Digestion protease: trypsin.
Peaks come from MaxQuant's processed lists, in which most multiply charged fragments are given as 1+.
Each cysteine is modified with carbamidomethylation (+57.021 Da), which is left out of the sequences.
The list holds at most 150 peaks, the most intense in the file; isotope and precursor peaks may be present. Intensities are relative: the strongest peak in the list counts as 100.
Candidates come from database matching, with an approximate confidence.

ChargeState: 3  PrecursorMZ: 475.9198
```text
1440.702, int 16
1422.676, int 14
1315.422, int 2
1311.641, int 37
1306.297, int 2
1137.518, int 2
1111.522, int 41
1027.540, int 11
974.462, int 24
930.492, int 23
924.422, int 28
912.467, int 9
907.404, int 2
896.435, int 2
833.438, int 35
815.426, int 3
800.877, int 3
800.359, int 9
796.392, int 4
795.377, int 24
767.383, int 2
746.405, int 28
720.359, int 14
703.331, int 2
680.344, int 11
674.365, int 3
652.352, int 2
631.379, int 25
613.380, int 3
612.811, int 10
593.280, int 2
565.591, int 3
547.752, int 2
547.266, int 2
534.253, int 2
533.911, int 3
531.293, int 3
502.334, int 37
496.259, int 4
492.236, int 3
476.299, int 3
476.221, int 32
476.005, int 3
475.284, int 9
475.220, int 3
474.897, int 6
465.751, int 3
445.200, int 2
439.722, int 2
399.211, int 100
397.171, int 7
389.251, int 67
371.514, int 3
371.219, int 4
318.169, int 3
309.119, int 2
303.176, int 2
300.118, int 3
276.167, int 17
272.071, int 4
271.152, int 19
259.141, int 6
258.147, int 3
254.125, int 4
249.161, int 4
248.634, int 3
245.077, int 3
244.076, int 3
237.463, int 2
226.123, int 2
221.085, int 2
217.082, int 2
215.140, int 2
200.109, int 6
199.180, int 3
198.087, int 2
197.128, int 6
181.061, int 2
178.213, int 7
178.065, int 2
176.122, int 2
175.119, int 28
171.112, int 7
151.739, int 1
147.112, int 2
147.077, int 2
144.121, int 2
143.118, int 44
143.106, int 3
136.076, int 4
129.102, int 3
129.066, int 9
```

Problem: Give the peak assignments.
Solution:
y1 +R: 175.119
y2 +T: 276.167
y3 +I: 389.251
y4 +I: 502.334
y5 +E: 631.379
y6 +D: 746.405
y7 +S: 833.438
y8 +P: 930.492
y8^2+: 465.751
y9 +P: 1027.540
b2 +NR: 271.152
b3 +Q: 399.211
b3^2+: 200.109
b4 +P: 496.259
b4^2+: 248.634
b6 +PS: 680.344
b7 +D: 795.377
b8 +E: 924.422
y2-NH3: 259.141
y7-H2O: 815.426
b2-NH3: 254.125
a3: 371.219
a6: 652.352
a7: 767.383
int(IT-H2O): 197.128
int(IT): 215.140
int(DE-CO): 217.082
int(DE): 245.077
int(PSD): 300.118
int(PPSD): 397.171
y1 13C: 176.122

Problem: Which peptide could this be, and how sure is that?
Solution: NRQPPSDEIITR [0.99]